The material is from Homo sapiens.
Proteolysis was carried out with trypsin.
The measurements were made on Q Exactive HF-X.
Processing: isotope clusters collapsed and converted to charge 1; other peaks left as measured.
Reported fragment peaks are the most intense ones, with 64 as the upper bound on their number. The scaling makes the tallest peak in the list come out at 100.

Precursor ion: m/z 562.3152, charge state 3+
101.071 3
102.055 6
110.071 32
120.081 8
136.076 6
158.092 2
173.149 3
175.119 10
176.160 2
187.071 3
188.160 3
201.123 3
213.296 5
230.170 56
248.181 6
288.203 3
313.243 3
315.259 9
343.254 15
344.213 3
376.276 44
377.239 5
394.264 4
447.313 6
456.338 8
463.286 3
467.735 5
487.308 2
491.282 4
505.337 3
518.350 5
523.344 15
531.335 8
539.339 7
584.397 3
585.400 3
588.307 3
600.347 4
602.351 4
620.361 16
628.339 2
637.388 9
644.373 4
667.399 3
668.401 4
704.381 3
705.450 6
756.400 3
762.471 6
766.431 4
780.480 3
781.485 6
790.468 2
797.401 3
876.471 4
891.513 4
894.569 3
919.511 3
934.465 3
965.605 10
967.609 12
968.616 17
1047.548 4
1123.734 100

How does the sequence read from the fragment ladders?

The neutral mass calculated from the precursor m/z 562.3152 and charge 3+ is 1683.924 Da.

y series, C-terminal end first, starting from the mass of water plus a proton (19.018):
y1 376.276: +357.258 = K(+229.16)
y2 523.344: +147.068 = F
y3 637.388: +114.044 = N
y4 766.431: +129.043 = E
The last y ion falls 918.50 short of MH+, which corresponds to an unread stretch

b series, reading in from the N-terminus, initial value a proton (1.007):
b2 505.337: +504.330 = possibly F + K(+229.16)
b3 620.361: +115.024 = D
b5 790.468: +170.107 = possibly A + V, or G + L/I
b6 919.511: +129.043 = E

Sequence with mass gaps: (504.330 Da)D(170.107 Da)EENFK(+229.16).

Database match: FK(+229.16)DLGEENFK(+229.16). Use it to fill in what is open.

FK(+229.16) accounts for the 504.330 gap (calc. 504.326).
LG accounts for the 170.107 gap (calc. 170.106).
Whole peptide: calculated 1683.924 Da, measured 1683.924.

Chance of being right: 99%
Peak labels: 230.17 = intact tag, 376.28 = y1, 620.36 = b3, 523.34 = y2, 637.39 = y3, 120.08 = immonium F, 762.47 = a5, 102.06 = immonium E, 602.35 = b3-H2O, 891.51 = a6, 766.43 = y4, 919.51 = b6, 505.34 = b2, 790.47 = b5